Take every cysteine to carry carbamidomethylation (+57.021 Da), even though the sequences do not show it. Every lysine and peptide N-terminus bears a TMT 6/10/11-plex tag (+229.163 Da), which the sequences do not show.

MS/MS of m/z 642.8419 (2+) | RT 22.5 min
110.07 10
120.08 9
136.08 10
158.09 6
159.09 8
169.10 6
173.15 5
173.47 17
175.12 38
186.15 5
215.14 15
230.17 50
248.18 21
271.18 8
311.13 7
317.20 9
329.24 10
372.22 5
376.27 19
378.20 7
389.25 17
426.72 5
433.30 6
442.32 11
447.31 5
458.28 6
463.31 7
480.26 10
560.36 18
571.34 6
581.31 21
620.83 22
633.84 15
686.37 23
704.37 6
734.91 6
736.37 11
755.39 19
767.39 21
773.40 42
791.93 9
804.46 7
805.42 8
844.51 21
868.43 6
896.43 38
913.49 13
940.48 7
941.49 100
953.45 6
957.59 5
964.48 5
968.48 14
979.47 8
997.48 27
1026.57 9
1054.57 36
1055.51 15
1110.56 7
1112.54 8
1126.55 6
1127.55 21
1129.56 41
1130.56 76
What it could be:
* SYTWETLR [99%]
Formula: C56[13C]4H90N13[15N]O17 | Theoretical neutral mass: 1283.6713 Da | Share of listed intensity explained: 34% | Species: Chaetomium thermophilum | Measured neutral mass: 1283.669 Da | Residues the ladder does not order: none
Labelled peaks:
y1 175.12
y3 389.25
y5 704.37
y6 805.42
y7 968.48
b1 317.20
b2 480.26
b3 581.31
b4 767.39
b5 896.43
b6 997.48
b7 1110.56
y1-NH3 158.09
y2-NH3 271.18
y3-NH3 372.22
y5-H2O 686.37
b6-H2O 979.47
a5 868.43
prec-H2O²⁺ 633.84
Y immonium 136.08
W immonium 159.09
whole tag 230.17

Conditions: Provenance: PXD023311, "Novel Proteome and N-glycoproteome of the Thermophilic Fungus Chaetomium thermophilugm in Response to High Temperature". The sample under study is from Thermochaetoides thermophila. Recorded for this sample: strain: CGMCC 3.17990; material: mycelium; medium: CCM medium; time: 3 days growth; temperature: 30, 50 and 55 °C mixed in one TMT set; fraction: 8. For digestion, trypsin was used. Acquired on Q Exactive Plus with HCD.